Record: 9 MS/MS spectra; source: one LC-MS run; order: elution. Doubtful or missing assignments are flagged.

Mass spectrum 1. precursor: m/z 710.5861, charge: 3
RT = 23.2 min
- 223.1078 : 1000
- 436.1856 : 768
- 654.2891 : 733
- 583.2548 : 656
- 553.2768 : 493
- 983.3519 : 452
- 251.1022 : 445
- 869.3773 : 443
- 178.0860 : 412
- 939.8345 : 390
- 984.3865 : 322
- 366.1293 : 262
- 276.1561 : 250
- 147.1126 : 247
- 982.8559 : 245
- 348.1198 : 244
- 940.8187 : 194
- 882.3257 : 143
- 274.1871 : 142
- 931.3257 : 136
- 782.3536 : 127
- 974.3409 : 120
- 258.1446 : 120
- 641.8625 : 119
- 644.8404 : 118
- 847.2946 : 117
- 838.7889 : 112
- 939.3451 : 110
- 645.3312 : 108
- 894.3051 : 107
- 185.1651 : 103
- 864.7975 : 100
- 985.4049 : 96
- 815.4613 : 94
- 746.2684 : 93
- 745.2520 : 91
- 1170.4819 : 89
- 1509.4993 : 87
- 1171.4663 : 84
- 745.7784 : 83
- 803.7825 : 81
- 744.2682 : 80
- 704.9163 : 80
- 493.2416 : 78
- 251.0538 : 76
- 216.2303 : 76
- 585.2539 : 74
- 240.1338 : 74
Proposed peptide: YSDASDC(cam)HGEDSQAFC(cam)EK plus an aluminium ion in place of three protons (+23.958 Da), site not determined
Est. probability: 0.90
Taxon: Homo sapiens
Annotated peaks:
* 147.11 = y1 +K
* 276.16 = y2 +E
* 436.19 = y3 +C(cam)
* 583.25 = y4 +F
* 654.29 = y5 +A
* 782.35 = y6 +Q
* 869.38 = y7 +S
* 746.27 = y12^2+
* 803.78 = y13^2+ +D
* 847.29 = y14^2+ +S
* 251.10 = b2 +YS
* 366.13 = b3 +D
* 258.14 = y2-H2O
* 931.33 = y16-H2O^2+
* 348.12 = b3-H2O
* 838.79 = b15-H2O^2+
* 223.11 = a2
* 704.92 = precursor-NH3^3+

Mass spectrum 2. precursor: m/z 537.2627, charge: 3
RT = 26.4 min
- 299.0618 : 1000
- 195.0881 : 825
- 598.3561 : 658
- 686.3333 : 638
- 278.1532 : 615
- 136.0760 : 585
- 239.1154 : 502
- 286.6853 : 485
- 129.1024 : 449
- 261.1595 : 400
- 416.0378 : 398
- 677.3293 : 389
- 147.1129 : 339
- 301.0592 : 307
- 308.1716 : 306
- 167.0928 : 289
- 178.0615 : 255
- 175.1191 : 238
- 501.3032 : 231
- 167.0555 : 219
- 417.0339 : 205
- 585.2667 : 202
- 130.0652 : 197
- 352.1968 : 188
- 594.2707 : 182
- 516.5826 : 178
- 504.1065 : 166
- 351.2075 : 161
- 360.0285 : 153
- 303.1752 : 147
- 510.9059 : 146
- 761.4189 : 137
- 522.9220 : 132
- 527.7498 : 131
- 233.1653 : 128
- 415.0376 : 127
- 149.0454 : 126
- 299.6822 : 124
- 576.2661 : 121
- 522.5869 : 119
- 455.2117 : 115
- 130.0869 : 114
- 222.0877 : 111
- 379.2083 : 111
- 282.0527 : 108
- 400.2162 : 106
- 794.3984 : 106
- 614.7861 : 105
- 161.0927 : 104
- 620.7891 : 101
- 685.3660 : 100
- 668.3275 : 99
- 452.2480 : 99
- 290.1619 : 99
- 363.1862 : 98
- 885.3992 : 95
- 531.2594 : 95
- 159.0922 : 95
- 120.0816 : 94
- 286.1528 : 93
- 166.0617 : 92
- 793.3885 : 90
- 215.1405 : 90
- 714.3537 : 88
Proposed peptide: THLAPYSDELRQR, carrying an aluminium ion in place of three protons (+23.958 Da) at an undetermined site
Est. probability: 0.90
Taxon: Homo sapiens
Annotated peaks:
* 175.12 = y1 +R
* 303.18 = y2 +Q
* 286.69 = y4^2+ +LR
* 363.19 = y5^2+ +E(al)
* 594.27 = y9^2+
* 686.33 = y11^2+ +LA
* 239.12 = b2 +TH
* 352.20 = b3 +L
* 885.40 = b8
* 286.15 = y2-NH3
* 455.21 = y7-H2O^2+
* 585.27 = y9-H2O^2+
* 620.79 = y10-H2O^2+
* 677.33 = y11-H2O^2+
* 531.26 = precursor-H2O^3+
* 136.08 = immonium Y

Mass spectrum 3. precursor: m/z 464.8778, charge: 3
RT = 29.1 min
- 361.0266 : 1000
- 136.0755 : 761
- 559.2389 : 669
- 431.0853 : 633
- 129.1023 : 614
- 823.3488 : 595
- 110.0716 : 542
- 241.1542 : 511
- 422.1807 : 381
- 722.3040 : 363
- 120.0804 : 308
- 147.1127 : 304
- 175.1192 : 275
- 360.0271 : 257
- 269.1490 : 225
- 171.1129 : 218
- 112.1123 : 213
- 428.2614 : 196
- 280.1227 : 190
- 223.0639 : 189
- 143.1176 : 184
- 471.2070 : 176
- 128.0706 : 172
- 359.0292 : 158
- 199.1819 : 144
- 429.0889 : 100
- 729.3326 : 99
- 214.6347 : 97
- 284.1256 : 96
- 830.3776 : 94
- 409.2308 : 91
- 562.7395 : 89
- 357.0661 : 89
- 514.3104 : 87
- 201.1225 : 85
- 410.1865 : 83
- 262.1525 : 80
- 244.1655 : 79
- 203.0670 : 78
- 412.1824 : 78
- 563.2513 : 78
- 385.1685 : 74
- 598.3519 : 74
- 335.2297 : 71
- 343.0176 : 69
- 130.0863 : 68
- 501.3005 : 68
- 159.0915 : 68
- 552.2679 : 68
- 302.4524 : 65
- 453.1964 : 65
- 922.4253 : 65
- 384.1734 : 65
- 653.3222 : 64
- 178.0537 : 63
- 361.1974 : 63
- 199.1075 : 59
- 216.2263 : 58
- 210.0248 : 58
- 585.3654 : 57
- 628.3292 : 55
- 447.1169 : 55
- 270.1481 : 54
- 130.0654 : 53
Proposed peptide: (+26)-LEDSVTYHC(cam)SR
Est. probability: 0.85
Share of listed intensity explained: 46%
Taxon: Homo sapiens
Annotated peaks:
* 175.12 = y1 +R
* 262.15 = y2 +S
* 422.18 = y3 +C(cam)
* 559.24 = y4 +H
* 280.12 = y4^2+
* 722.30 = y5 +Y
* 823.35 = y6 +T
* 412.18 = y6^2+
* 922.43 = y7 +V
* 562.74 = y9^2+ +DS
* 269.15 = b2 +(+26)-LE
* 384.17 = b3 +D
* 471.21 = b4 +S
* 453.20 = b4-H2O
* 552.27 = b5-H2O
* 653.32 = b6-H2O
* 112.11 = a1
* 241.15 = a2
* 201.12 = int. VT
* 203.07 = int. DS
* 110.07 = immonium H
* 136.08 = immonium Y

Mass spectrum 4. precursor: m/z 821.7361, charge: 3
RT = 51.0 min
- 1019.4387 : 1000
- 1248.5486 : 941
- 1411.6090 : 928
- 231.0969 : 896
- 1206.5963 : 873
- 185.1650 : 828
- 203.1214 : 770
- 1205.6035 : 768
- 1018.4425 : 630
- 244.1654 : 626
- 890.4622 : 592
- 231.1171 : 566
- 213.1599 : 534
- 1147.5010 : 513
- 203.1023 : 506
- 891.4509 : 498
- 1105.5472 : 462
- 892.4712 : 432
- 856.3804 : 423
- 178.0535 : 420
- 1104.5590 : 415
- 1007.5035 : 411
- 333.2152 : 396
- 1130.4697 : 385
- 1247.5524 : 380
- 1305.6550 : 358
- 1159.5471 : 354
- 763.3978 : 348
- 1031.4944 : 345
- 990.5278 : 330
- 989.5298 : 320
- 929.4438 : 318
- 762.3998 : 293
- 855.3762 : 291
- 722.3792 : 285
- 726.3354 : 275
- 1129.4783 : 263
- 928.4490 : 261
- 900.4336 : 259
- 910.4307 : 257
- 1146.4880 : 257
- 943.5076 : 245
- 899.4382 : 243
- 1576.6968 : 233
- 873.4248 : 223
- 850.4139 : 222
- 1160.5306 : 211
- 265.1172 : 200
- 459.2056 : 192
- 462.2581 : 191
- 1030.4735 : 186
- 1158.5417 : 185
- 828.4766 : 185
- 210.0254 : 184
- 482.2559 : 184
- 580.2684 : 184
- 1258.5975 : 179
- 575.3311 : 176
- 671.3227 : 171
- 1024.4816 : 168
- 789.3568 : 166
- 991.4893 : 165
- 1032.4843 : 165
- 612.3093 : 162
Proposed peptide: TEIDKPSQMQ(deam)VTDVQDNSISVK
Est. probability: 0.70
Runners-up: TEIDKPSQ(deam)MQVTDVQDNSISVK (0.25)
The site of the modification is ambiguous.
Taxon: Homo sapiens
Annotated peaks (top candidate):
* 333.22 = y3 +SVK
* 762.40 = y7
* 890.46 = y8 +Q
* 989.53 = y9 +V
* 1104.56 = y10 +D
* 1205.60 = y11 +T
* 231.10 = b2 +TE
* 459.21 = b4 +ID
* 899.44 = b8
* 1030.47 = b9 +M
* 1159.55 = b10 +Q(deam)
* 580.27 = b10^2+
* 1258.60 = b11 +V
* 873.42 = y8-NH3
* 671.32 = b12-H2O^2+
* 203.10 = a2
* 900.43 = b8 isotope
* 990.53 = y9 isotope
* 1206.60 = y11 isotope

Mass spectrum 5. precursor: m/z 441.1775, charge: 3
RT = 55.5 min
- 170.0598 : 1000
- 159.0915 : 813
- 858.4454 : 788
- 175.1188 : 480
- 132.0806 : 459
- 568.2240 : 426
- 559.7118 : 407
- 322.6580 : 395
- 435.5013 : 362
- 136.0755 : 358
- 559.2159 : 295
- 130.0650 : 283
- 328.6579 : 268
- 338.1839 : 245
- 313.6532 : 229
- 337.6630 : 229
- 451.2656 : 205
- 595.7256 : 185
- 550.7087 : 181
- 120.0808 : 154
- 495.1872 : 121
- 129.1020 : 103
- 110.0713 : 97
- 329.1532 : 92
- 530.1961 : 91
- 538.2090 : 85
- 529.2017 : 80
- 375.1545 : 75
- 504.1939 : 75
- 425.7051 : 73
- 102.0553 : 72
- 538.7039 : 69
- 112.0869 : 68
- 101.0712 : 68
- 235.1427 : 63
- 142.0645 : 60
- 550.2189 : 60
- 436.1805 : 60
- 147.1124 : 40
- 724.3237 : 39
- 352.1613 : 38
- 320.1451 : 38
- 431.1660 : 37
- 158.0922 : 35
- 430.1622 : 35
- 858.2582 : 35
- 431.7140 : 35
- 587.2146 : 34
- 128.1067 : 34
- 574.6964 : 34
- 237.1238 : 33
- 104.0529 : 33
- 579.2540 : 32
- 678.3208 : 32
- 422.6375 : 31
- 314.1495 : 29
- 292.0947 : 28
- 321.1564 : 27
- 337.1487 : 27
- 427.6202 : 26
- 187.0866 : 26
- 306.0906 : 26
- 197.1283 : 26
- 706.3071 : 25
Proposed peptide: WQEEMELYR and a calcium ion in place of two protons (+37.947 Da), position not fixed by the fragments
Est. probability: 0.90
Taxon: Homo sapiens
Annotated peaks:
* 175.12 = y1 +R
* 338.18 = y2 +Y
* 451.27 = y3 +L
* 375.15 = y5^2+ +ME(ca)
* 504.19 = y7^2+ +EE
* 568.22 = y8^2+ +Q
* 158.09 = y1-NH3
* 321.16 = y2-NH3
* 495.19 = y7-H2O^2+
* 559.22 = y8-H2O^2+
* 559.71 = y8-NH3^2+
* 435.50 = precursor-NH3^3+
* 101.07 = immonium Q
* 102.06 = immonium E
* 104.05 = immonium M
* 112.09 = immonium R-NH3
* 136.08 = immonium Y
* 159.09 = immonium W

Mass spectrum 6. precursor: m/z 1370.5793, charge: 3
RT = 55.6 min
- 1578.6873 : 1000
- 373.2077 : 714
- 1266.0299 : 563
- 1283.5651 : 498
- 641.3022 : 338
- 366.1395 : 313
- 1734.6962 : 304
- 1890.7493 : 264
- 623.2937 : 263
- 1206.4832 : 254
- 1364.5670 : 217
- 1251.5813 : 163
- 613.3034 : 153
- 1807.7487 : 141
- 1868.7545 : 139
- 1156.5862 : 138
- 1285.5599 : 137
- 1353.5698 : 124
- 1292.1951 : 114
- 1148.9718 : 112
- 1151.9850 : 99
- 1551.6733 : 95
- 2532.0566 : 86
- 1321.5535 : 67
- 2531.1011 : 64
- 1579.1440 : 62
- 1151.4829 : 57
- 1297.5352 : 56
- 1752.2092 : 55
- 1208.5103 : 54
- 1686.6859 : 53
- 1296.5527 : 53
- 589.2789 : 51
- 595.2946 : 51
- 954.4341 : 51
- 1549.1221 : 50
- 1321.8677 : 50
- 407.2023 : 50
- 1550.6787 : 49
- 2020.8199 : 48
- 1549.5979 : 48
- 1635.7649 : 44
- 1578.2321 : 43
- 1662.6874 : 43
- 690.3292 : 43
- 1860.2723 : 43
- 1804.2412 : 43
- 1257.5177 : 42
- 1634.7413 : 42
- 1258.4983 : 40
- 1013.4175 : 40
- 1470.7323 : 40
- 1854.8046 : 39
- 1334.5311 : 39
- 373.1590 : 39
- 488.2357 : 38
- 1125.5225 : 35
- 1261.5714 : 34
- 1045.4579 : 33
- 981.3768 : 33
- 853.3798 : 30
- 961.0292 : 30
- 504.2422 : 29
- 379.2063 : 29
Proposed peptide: FSPATHPSEGLEENYC(cam)RNPDNDPQGPWC(cam)YTTDPEK isolated at M+1
Est. probability: 0.90
Elemental formula: C176H250N48O63S2
Share of listed intensity explained: 59%
Taxon: Homo sapiens
Annotated peaks:
* 373.21 = y3 +PEK
* 488.24 = y4 +D
* 589.28 = y5 +T
* 690.33 = y6 +T
* 853.38 = y7 +Y
* 1013.42 = y8 +C(cam)
* 1296.55 = y10 +PW
* 1353.57 = y11 +G
* 1578.69 = y13 +PQ
* 1807.75 = y15 +ND
* 1734.70 = y29^2+
* 504.24 = b5
* 641.30 = b6 +H
* 954.43 = b9 +PSE
* 1045.46 = b18^2+
* 1151.48 = b20^2+ +PD
* 1208.51 = b21^2+ +N
* 1266.03 = b22^2+ +D
* 1868.75 = b32^2+
* 623.29 = b6-H2O
* 1257.52 = b22-NH3^2+
* 1752.21 = b30-NH3^2+
* 1860.27 = b32-NH3^2+
* 613.30 = a6
* 1364.57 = precursor-NH3^3+
* 407.20 = int. PATH
* 1151.99 = b20^2+ isotope

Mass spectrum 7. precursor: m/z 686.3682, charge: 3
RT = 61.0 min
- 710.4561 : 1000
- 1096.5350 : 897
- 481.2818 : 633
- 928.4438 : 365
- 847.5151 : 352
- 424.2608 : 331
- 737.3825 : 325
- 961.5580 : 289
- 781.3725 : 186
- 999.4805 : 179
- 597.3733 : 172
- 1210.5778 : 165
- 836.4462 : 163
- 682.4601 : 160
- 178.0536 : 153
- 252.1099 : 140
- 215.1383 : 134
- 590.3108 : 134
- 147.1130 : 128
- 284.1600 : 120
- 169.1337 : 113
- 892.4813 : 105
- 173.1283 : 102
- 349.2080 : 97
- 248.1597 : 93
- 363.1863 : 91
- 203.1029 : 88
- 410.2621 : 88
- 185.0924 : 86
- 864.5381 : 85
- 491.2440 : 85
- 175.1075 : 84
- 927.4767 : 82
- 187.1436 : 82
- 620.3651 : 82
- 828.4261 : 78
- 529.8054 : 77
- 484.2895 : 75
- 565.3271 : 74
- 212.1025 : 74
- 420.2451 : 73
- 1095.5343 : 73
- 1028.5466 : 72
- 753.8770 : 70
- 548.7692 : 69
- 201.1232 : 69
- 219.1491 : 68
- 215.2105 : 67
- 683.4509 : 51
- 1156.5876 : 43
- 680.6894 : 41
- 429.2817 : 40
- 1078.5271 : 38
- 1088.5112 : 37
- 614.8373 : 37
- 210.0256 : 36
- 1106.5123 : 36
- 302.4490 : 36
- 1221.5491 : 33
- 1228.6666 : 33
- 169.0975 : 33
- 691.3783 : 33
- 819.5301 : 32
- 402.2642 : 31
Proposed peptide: no reliable match

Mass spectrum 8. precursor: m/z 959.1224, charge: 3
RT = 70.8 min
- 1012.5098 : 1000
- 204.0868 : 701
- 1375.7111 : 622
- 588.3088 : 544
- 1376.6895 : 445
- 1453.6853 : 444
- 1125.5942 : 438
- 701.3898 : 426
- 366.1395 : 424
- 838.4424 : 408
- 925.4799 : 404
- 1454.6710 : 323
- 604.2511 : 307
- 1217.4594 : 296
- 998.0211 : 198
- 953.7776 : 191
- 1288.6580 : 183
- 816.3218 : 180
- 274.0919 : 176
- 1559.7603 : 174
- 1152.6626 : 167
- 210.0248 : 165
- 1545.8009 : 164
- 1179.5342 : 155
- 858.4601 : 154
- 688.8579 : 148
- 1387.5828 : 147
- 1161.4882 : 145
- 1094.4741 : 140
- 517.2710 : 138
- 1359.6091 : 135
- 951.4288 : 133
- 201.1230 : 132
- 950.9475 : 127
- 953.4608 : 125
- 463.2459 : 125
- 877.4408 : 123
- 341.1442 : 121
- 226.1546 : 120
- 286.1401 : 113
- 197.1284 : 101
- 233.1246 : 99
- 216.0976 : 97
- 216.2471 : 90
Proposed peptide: NW(diox)RDPDQTDGLGLSYLSSHIANVER
Est. probability: 0.85
Elemental formula: C122H187N37O44
Share of listed intensity explained: 55%
Taxon: Homo sapiens
Annotated peaks:
* 517.27 = y4
* 588.31 = y5 +A
* 701.39 = y6 +I
* 838.44 = y7 +H
* 925.48 = y8 +S
* 463.25 = y8^2+
* 1012.51 = y9 +S
* 1125.59 = y10 +L
* 1288.66 = y11 +Y
* 1375.71 = y12 +S
* 1545.80 = y14 +GL
* 858.46 = y16^2+ +GL
* 604.25 = b4
* 816.32 = b6 +PD
* 1217.46 = b10
* 1387.58 = b12 +LG
* 286.14 = y5-NH3^2+
* 953.46 = precursor-NH3^3+
* 201.12 = int. LS
* 341.14 = int. PDQ

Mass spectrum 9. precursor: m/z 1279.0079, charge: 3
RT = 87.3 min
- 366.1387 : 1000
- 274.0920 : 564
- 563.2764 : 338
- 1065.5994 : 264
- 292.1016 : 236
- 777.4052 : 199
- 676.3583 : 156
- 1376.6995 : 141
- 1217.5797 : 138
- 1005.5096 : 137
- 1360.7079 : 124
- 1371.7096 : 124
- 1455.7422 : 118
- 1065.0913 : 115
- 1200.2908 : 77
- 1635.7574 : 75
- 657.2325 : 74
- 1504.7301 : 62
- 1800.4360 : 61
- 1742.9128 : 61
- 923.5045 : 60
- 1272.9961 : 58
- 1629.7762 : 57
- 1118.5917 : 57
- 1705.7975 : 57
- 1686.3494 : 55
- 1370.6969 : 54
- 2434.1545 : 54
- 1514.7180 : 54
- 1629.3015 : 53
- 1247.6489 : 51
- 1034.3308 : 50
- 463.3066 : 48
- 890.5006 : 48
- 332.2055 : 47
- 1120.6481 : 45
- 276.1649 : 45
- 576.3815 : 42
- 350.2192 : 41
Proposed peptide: HVIILMTDGLHNMGGDPITVIDEIRDLLYIGKDR isolated at M+2
Est. probability: 0.55
Annotated peaks:
* 1065.09 = y18^2+
* 1370.70 = y24^2+
* 1455.74 = y26^2+ +GL
* 1629.30 = y29^2+ +MTD
* 350.22 = b3 +HVI
* 463.31 = b4 +I
* 576.38 = b5 +L
* 923.50 = b8 +MTD
* 1504.73 = y27-NH3^2+
* 332.21 = b3-H2O
* 1065.60 = y18^2+ isotope

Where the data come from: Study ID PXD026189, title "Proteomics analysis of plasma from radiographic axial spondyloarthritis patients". The sample comes from Homo sapiens. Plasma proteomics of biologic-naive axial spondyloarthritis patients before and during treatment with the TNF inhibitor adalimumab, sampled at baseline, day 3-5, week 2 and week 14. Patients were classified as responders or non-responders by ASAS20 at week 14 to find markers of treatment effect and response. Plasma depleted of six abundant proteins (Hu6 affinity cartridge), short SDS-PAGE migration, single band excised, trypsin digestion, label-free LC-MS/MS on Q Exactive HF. Cleavage enzyme: trypsin. The instrument used was Q Exactive HF.